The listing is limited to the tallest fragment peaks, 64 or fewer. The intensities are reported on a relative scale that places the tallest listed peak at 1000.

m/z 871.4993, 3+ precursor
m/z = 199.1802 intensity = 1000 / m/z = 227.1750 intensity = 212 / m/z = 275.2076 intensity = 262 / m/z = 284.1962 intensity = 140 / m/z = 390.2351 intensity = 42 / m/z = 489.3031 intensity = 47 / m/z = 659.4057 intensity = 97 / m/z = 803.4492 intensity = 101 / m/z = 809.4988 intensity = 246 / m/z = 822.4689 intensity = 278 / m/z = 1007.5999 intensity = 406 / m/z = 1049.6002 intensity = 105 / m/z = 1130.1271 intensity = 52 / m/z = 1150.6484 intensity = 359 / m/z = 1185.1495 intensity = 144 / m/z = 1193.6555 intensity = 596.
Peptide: LIGAAQRVPTPTGSLTNLYAVVDKK [fairly confident]
Elemental formula: C117H198N32O35 | Calculated monoisotopic mass: 2611.4697 Da | Bond coverage: 11 of 24 | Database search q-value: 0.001 | Precursor neutral mass: 2611.476 Da | Order taken from the database: A4-V8, P9-T10, P11-L15, N17-L18, A20-V21
Labelled peaks: {"a2": 199.1802, "b2": 227.1750, "y2": 275.2076, "b3": 284.1962, "y3": 390.2351, "y4": 489.3031, "y6": 659.4057, "y15++": 803.4492, "b8": 809.4988, "y7": 822.4689, "b10": 1007.5999, "y9": 1049.6002, "y10": 1150.6484, "y23-NH3++": 1185.1495, "y23++": 1193.6555}

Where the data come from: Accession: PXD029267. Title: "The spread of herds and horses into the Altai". The proteins had been digested by trypsin. Recorded on Q Exactive HF.